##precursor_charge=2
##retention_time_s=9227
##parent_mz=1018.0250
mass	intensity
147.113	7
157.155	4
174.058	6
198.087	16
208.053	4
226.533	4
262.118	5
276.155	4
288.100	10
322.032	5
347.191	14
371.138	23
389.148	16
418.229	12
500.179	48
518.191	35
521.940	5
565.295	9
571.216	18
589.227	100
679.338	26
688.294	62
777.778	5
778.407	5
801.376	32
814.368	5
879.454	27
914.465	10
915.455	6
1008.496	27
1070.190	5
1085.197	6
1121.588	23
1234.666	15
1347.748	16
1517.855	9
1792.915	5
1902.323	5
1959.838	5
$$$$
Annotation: 147.113 = y1; 276.155 = y2; 347.191 = y3; 418.229 = y4; 565.295 = y5; 679.338 = y6; 778.407 = y7; 879.454 = y8; 1008.496 = y9; 1121.588 = y10; 1234.666 = y11; 1347.748 = y12; 1517.855 = y14; 174.058 = b1; 288.100 = b2; 389.148 = b3; 518.191 = b4; 589.227 = b5; 688.294 = b6; 801.376 = b7; 914.465 = b8; 371.138 = b3-H2O; 500.179 = b4-H2O; 571.216 = b5-H2O; 262.118 = int NF
Likeliest peptide: [Acetyl]-MNTEAVLLLETVNFAAEK (high)
Molecular formula: C90H147N21O30S
Monoisotopic mass: 2034.0343 Da
Bonds covered: 17 of 17
Source protein: Guanosine-3',5'-bis(diphosphate) 3'-pyrophosphohydrolase MESH1 (HDDC3, A0A671U510)
Species: Sparus aurata
Order not shown by the fragments: none

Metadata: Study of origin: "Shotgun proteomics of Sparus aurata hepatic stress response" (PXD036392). Sampled organism(s): Sparus aurata. Peptides were produced with trypsin as the protease. Mass spectrometer used: Q Exactive.